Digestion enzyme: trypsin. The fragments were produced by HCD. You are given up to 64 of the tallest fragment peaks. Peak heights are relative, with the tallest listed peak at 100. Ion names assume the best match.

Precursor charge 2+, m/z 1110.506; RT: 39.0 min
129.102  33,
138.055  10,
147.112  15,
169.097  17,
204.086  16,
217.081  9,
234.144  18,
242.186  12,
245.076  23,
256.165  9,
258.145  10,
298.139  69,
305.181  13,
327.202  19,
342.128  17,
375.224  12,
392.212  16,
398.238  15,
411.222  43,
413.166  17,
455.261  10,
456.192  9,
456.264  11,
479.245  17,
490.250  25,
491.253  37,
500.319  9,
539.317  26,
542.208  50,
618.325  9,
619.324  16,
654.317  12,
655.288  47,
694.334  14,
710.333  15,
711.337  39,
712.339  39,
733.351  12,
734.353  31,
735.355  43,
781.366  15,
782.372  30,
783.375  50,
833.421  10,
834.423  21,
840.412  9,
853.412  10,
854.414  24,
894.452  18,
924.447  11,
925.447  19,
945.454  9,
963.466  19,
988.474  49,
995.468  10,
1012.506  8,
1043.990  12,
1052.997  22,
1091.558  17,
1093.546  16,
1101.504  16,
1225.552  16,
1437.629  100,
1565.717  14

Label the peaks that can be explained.
- y_1-H2O, 129.102
- y_1, 147.112
- int. PA, 169.097
- a_2, 217.081
- y_2, 234.144
- int. LK, 242.186
- b_2, 245.076
- int. EPA, 298.139
- y_3, 305.181
- b_3, 342.128
- y_4, 392.212
- int. PAEL, 411.222
- b_4, 413.166
- y_5, 479.245
- int. PAELK, 539.317
- b_5, 542.208
- b_6, 655.288
- y_7, 694.334
- y_8, 781.366
- y_9, 894.452
- y_19^2, 988.474
- b_9, 995.468
- y_20-H2O^2, 1043.990
- y_20^2, 1052.997
- prec-H2O^2, 1101.504
- y_12, 1225.552
- y_14, 1437.629
- y_15, 1565.717

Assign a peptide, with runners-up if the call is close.
  DEPAELKPDSEDLSSQSSASK	confident, 99%

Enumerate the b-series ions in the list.
b2, b3, b4, b5, b6 and b9.

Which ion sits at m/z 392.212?
m/z 392.212 is due to y_4, that is, the last 4 residues (SASK), charge 1+.

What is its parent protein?
E3 ubiquitin-protein ligase BRE1A (RNF20, Q5VTR2), residues 531 to 551.